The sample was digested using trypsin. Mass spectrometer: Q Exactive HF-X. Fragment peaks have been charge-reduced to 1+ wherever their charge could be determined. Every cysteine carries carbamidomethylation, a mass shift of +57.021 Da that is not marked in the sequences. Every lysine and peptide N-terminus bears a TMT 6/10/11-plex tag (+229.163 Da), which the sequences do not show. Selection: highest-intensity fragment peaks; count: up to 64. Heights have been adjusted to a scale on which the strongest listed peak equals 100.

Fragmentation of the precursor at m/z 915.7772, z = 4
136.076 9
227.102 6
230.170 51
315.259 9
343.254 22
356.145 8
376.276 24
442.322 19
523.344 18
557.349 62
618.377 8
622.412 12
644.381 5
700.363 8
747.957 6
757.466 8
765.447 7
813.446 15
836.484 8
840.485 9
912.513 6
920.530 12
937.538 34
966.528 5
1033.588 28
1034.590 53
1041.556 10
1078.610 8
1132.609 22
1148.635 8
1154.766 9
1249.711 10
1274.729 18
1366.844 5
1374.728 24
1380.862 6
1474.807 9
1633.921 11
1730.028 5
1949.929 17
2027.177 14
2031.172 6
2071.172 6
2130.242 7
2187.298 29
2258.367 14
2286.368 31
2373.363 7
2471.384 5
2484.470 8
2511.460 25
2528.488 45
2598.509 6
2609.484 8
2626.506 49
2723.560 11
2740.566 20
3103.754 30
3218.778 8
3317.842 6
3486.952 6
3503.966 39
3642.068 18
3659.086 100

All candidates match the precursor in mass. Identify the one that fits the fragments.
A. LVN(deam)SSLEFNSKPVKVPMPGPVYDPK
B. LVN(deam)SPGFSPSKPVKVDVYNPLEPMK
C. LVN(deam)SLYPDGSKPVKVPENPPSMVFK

C, sequence LVN(deam)SLYPDGSKPVKVPENPPSMVFK. Ion matches (b and y): 9 for A, 8 for B and 26 for C.

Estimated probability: 99%
Peak assignments: 376.276 -> y1, 523.344 -> y2, 622.412 -> y3, 840.485 -> y5, 937.538 -> y6, 1034.590 -> y7, 1148.635 -> y8, 1374.728 -> y10, 2027.177 -> y14, 2528.488 -> y17, 2740.566 -> y19, 3103.754 -> y22, 3218.778 -> y23, 3317.842 -> y24, 343.254 -> b1, 442.322 -> b2, 557.349 -> b3, 644.381 -> b4, 757.466 -> b5, 920.530 -> b6, 1132.609 -> b8, 1633.921 -> b11, 2187.298 -> b14, 2286.368 -> b15, 2626.506 -> b18, 2723.560 -> b19, 2511.460 -> y17-NH3, 2609.484 -> b18-NH3, 315.259 -> a1, 2258.367 -> a15, 2598.509 -> a18, 227.102 -> int PE, 136.076 -> immonium Y, 230.170 -> tag ion